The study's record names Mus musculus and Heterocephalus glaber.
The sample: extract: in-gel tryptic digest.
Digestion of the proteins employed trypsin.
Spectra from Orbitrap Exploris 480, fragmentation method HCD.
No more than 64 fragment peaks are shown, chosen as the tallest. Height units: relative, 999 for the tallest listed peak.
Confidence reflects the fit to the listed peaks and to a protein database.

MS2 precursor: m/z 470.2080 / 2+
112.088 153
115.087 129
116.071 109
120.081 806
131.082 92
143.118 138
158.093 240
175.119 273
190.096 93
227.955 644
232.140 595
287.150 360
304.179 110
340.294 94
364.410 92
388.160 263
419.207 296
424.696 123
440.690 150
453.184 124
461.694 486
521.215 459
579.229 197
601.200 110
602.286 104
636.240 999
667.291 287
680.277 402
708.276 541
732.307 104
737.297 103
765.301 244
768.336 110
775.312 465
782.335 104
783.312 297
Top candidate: FRDC(+57.02)EGR
Estimated confidence: near certain, 98%
Precursor mass error: -1.5 ppm
Explained intensity: 70%
Backbone bonds with an ion: 5 of 6
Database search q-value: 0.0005
Order not fixed by the main ion series: F1-R2
Matched peaks:
* 175.12 = y1
* 232.14 = y2
* 521.22 = y4
* 636.24 = y5
* 304.18 = b2
* 419.21 = b3
* 579.23 = b4
* 708.28 = b5
* 765.30 = b6
* 158.09 = y1-17
* 775.31 = y6-17
* 388.16 = y6-17^2
* 287.15 = b2-17
* 680.28 = a5
* 461.69 = prec-17^2
* 112.09 = imm R-17
* 120.08 = imm F